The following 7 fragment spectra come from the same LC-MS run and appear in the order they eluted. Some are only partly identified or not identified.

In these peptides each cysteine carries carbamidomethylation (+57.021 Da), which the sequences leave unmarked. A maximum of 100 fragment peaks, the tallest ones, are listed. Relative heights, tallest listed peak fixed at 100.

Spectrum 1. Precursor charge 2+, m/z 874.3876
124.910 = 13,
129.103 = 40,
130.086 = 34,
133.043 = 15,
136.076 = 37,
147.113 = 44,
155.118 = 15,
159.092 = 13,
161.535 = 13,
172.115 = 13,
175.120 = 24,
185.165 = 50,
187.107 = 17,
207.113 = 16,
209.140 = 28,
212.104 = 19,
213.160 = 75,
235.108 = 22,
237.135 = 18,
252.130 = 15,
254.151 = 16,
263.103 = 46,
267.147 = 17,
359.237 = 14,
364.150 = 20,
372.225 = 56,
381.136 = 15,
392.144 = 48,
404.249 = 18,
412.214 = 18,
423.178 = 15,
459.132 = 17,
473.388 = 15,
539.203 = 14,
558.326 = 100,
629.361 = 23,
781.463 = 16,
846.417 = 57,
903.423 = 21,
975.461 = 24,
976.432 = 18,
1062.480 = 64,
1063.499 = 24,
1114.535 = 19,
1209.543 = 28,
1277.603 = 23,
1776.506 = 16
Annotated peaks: 147.113 is y1 +K, 404.249 is y3 +SK(ac), 558.326 is y5 +PG, 629.361 is y6 +A, 846.417 is y8 +GC, 975.461 is y9 +E, 1062.480 is y10 +S, 1209.543 is y11 +F, 263.103 is b2 +FD, 392.144 is b3 +E, 129.103 is y1-H2O, 130.086 is y1-NH3, 235.108 is a2, 364.150 is a3, 133.043 is imm(C(cam))
Proposed sequence: FDEFFSEGCAPGSK(ac)K (prob. 85%)
Calculated mass: 1746.7559 Da; Error: +2.7 ppm; Bonds covered: 10 of 14; Source protein: Serotransferrin (TF, P02787); Residues whose order the peaks leave open: F1-D2, G8-C9, P11-G12, S13-K14

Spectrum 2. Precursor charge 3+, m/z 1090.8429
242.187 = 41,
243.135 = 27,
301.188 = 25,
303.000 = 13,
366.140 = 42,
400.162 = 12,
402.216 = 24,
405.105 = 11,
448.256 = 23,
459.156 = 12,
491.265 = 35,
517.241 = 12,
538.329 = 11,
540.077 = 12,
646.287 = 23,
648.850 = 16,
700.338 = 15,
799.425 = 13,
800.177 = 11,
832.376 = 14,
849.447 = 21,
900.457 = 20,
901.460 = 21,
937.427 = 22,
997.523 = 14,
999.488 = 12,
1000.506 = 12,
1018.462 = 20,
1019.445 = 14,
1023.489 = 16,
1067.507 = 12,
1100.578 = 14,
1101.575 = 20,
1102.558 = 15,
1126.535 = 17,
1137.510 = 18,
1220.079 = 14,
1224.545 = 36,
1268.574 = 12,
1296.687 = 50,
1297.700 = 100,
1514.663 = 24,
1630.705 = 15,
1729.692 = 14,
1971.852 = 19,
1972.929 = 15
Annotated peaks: no ion series assigned
Proposed sequence: not identified

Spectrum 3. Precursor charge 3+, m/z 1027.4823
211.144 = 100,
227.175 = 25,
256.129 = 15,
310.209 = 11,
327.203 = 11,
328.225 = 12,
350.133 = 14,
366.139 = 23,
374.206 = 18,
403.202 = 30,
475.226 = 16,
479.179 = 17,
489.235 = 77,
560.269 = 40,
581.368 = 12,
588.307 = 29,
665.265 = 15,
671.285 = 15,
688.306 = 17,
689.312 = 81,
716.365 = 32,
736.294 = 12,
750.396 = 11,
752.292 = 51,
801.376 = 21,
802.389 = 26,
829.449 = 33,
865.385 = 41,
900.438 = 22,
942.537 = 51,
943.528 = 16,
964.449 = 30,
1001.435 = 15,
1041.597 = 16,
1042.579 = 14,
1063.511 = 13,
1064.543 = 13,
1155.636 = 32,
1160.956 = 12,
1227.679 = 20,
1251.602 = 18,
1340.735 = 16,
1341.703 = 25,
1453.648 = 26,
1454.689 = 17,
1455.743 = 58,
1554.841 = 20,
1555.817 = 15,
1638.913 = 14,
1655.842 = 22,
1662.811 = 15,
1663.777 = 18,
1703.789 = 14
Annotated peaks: 403.202 is y3 +NNR, 665.265 is y5 +M(ox)D, 752.292 is y6 +S, 865.385 is y7 +L, 964.449 is y8 +V, 1063.511 is y9 +V, 1251.602 is y11 +TS, 1453.648 is y13 +SD, 1703.789 is y15 +HI, 211.144 is b2 +(+26)-AL, 374.206 is b3 +Y, 489.235 is b4 +D, 560.269 is b5 +A, 689.312 is b6 +E, 802.389 is b7 +L, 350.133 is internal-YDA, 479.179 is internal-YDAE
Proposed sequence: (+26)-ALYDAELSQMQTHISDTSVVLSM(ox)DNNR (prob. 90%)
Calculated mass: 3079.4227 Da; Error: +0.8 ppm; Bonds covered: 15 of 26; Residues whose order the peaks leave open: A1-L2, S8-T12, H13-I14, S15-D16, T17-S18, M23-D24, N25-R27

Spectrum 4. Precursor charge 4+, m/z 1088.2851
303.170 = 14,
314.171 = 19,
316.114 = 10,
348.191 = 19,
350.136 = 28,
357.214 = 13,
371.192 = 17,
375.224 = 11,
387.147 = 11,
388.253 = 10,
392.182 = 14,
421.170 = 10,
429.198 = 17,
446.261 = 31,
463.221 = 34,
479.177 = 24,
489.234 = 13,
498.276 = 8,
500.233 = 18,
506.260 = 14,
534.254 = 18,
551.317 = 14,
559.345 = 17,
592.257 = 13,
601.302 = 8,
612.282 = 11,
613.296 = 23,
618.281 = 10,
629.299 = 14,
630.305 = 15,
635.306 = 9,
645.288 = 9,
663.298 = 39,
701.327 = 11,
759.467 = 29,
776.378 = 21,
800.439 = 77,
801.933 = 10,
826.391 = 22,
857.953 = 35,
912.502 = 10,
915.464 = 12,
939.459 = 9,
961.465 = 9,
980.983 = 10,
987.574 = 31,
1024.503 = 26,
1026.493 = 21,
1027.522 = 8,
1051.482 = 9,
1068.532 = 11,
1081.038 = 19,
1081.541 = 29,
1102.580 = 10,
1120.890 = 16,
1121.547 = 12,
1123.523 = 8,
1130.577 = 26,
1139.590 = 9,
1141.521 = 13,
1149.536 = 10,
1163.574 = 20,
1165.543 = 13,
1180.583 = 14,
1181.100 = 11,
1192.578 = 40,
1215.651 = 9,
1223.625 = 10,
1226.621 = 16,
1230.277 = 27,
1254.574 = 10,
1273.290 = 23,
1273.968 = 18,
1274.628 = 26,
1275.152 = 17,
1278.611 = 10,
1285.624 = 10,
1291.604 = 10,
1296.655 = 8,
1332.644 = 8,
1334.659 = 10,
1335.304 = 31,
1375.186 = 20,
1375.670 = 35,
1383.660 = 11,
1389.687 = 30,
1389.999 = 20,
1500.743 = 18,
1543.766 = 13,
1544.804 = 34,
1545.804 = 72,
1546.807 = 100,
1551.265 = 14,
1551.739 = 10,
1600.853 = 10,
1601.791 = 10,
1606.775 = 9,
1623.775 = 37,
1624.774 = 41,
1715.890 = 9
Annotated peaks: 375.224 is y3 +EVK, 446.261 is y4 +A, 559.345 is y5 +I, 759.467 is y7 +SI, 987.574 is y9 +LD, 800.439 is y14^2+, 857.953 is y15^2+ +N(deam), 915.464 is y16^2+ +D, 980.983 is y17^2+ +M, 1024.503 is y18^2+ +S, 1081.038 is y19^2+ +L, 1130.577 is y20^2+ +V, 1223.625 is y22^2+ +SV, 1375.186 is y25^2+ +SDT, 1296.655 is y35^3+, 348.191 is b3 +ALY, 463.221 is b4 +D, 534.254 is b5 +A, 663.298 is b6 +E, 776.378 is b7 +L, 1624.774 is b29^2+, 357.214 is y3-H2O, 645.288 is b6-H2O, 506.260 is a5, 635.306 is a6, 314.171 is internal-AEL, 316.114 is internal-DAE, 350.136 is internal-YDA, 392.182 is internal-LYD, 429.198 is internal-DAEL, 479.177 is internal-YDAE, 498.276 is internal-NRNL, 1081.541 is y19^2+ 13C
Proposed sequence: ALYDAELSQMQTHISDTSVVLSMDN(deam)NRNLDLDSIIAEVK (prob. 60%); else ALYDAELSQMQTHISDTSVVLSMDNN(deam)RNLDLDSIIAEVK (prob. 20%); else ALYDAELSQMQTHISDTSVVLSMDNNRN(deam)LDLDSIIAEVK (prob. 15%)
The peaks do not settle the modification site.

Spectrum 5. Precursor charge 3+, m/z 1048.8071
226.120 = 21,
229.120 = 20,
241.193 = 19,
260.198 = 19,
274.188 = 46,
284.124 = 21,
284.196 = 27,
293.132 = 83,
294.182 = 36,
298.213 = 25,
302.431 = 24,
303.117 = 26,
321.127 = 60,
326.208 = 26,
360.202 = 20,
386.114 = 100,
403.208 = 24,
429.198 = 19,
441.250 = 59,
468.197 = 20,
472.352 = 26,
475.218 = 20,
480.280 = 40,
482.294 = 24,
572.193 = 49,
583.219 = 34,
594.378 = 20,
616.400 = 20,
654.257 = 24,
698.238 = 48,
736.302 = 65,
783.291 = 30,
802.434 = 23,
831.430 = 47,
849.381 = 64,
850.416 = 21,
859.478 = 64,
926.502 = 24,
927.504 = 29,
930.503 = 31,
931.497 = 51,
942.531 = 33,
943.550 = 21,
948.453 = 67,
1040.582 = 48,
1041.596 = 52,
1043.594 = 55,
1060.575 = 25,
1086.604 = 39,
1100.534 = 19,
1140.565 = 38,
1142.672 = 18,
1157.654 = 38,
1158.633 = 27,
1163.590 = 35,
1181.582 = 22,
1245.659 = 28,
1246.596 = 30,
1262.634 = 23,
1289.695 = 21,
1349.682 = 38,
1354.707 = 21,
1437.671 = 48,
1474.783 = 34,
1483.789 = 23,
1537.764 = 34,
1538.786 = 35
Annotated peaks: 403.208 is y3 +NNR, 736.302 is y6 +SMD, 849.381 is y7 +L, 948.453 is y8 +V, 1437.671 is y13, 1181.582 is y21^2+, 321.127 is b2 +(+26)-M(ox)F, 468.197 is b3 +F, 583.219 is b4 +D, 654.257 is b5 +A, 783.291 is b6 +E, 303.117 is b2-H2O, 293.132 is a2, 429.198 is internal-DAEL
Proposed sequence: (+26)-M(ox)FFDAELSQMQTHVSDTSVVLSMDNNR (prob. 40%)

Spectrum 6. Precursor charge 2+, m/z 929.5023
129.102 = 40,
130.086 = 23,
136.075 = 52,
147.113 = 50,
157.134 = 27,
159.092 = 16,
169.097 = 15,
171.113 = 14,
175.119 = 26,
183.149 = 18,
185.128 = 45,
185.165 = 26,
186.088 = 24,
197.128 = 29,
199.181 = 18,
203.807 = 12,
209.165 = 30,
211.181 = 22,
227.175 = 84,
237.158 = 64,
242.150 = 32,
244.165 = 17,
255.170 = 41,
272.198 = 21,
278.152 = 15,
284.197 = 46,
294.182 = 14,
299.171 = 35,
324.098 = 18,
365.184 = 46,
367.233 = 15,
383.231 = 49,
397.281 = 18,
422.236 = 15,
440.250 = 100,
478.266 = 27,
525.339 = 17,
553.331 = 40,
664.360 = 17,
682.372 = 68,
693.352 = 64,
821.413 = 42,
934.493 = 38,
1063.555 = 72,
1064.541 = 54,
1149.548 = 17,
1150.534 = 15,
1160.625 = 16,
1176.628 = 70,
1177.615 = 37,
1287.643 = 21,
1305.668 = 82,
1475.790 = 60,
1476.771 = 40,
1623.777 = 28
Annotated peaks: 147.113 is y1 +K, 278.152 is y2 +M, 365.184 is y3 +S, 478.266 is y4 +L, 693.352 is y6 +SQ, 821.413 is y7 +Q, 934.493 is y8 +L, 1063.555 is y9 +E, 1176.628 is y10 +I, 1305.668 is y11 +E, 1475.790 is y13 +GL, 255.170 is b2 +(ac)-VL, 383.231 is b3 +Q, 440.250 is b4 +G, 553.331 is b5 +L, 682.372 is b6 +E, 129.102 is y1-H2O, 130.086 is y1-NH3, 1287.643 is y11-H2O, 237.158 is b2-H2O, 422.236 is b4-H2O, 664.360 is b6-H2O, 1476.771 is b13-NH3, 227.175 is a2, 525.339 is a5, 171.113 is internal-GL, 186.088 is internal-QG, 242.150 is internal-LQ, 299.171 is internal-LQG
Proposed sequence: (ac)-VLQGLEIELQSQLSMK (prob. 90%)
Calculated mass: 1856.9918 Da; Error: -0.9 ppm; Bonds covered: 13 of 15; Source protein: Keratin, type I cytoskeletal 16 (KRT16, P08779); Residues whose order the peaks leave open: V1-L2, S11-Q12

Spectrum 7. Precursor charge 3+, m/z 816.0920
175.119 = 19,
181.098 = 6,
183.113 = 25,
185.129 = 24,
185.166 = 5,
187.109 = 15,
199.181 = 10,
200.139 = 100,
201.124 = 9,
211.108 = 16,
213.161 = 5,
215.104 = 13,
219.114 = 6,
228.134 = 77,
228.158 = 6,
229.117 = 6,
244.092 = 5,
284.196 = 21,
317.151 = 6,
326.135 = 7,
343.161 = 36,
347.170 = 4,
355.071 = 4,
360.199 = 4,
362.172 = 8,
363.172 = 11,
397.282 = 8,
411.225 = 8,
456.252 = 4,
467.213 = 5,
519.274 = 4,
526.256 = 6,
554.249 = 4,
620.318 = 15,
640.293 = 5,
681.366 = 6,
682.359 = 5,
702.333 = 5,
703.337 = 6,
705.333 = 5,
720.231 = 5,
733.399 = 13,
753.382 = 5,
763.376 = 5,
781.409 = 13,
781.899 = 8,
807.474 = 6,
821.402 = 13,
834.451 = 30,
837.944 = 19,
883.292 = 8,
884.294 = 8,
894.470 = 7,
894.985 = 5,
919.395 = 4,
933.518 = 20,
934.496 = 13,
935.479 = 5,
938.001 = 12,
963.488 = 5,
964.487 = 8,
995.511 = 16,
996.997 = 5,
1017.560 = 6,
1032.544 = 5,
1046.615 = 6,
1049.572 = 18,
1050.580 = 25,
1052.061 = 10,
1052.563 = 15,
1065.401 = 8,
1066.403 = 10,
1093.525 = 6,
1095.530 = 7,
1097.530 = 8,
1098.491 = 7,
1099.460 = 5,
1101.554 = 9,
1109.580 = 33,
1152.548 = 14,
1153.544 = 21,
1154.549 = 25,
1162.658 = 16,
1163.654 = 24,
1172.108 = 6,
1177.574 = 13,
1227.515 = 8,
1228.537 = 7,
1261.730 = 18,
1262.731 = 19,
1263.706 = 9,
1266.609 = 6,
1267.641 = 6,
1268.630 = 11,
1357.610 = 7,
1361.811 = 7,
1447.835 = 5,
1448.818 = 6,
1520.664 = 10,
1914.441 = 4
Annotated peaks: 175.119 is y1 +R, 781.899 is y13^2+, 894.985 is y15^2+ +II, 1052.563 is y18^2+ +LDS, 228.134 is b2 +NL, 343.161 is b3 +D, 1101.554 is y19-NH3^2+, 211.108 is b2-NH3, 326.135 is b3-NH3, 554.249 is b5-NH3, 640.293 is b6-H2O, 753.382 is b7-H2O, 200.139 is a2
Proposed sequence: NLDLDSIIAEVRAQYEEIAQR (prob. 90%)
Calculated mass: 2445.2500 Da; Error: +1.7 ppm; Bonds covered: 5 of 20; Residues whose order the peaks leave open: N1-L2, L4-S6, A9-Q20

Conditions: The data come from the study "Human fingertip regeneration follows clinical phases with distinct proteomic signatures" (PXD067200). Sampled organism(s): Homo sapiens. Sample conditions: material: wound fluid; clinical group: fingertip amputation wound; treatment: silicone finger cap. Enzyme: trypsin. Instrument of acquisition: Q Exactive HF.